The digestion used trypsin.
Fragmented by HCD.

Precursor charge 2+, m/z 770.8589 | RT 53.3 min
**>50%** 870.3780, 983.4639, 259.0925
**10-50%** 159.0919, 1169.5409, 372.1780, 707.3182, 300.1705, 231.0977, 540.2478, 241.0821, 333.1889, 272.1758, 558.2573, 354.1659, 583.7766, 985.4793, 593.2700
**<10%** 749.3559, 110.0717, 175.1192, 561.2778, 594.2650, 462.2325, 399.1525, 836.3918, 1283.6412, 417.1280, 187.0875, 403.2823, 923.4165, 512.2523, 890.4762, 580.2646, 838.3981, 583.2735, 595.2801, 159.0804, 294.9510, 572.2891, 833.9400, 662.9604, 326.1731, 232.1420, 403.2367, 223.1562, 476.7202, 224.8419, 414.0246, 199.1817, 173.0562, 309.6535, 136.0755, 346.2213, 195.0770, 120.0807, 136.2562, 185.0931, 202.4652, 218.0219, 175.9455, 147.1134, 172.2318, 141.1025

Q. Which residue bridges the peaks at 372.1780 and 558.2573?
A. Observed 186.0793, residue mass 186.0793, matched to tryptophan (W).

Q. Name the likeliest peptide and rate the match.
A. EELWIYNMETGR, 99%

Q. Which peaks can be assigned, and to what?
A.
870.3780	y7
983.4639	y8
259.0925	b2
159.0919	imm W
1169.5409	y9
372.1780	b3
707.3182	y6
300.1705	int LW
231.0977	a2
540.2478	b4-H2O
241.0821	b2-H2O
333.1889	y3
272.1758	int LW-CO
558.2573	b4
354.1659	y6++
593.2700	y5
175.1192	y1
462.2325	y4
232.1420	y2
136.0755	imm Y